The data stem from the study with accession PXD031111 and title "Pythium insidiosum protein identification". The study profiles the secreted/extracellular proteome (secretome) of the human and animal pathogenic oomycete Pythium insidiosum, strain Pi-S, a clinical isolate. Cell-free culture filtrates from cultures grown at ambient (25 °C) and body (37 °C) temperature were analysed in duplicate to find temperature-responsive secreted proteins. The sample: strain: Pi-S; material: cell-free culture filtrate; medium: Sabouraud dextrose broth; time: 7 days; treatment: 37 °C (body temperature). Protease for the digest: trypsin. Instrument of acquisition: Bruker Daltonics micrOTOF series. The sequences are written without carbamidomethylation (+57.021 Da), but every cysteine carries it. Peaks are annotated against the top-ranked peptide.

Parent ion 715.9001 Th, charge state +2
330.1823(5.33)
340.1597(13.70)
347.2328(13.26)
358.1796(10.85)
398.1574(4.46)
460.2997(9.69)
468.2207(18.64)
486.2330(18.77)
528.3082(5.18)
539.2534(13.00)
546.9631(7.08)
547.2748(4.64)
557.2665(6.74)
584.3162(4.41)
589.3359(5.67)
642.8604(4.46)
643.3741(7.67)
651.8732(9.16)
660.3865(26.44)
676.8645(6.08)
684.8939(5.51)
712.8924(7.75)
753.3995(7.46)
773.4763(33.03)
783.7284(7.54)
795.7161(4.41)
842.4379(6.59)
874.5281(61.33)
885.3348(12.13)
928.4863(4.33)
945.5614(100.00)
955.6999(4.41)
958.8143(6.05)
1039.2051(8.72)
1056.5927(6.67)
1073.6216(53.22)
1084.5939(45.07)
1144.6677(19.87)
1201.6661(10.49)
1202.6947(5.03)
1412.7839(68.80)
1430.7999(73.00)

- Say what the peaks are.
  340.1597 (b5-H2O), 347.2328 (y3), 468.2207 (b6-H2O), 486.2330 (b6), 528.3082 (y10-H2O^2+), 539.2534 (b7-H2O), 557.2665 (b7), 642.8604 (y13-H2O^2+), 643.3741 (y6-NH3), 651.8732 (y13^2+), 660.3865 (y6), 753.3995 (b9-H2O), 773.4763 (y7), 842.4379 (b10), 874.5281 (y8), 945.5614 (y9), 1056.5927 (y10-NH3), 1073.6216 (y10), 1144.6677 (y11), 1201.6661 (y12)

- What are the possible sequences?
  #1 AGTGAQATLAEITVK (0.99)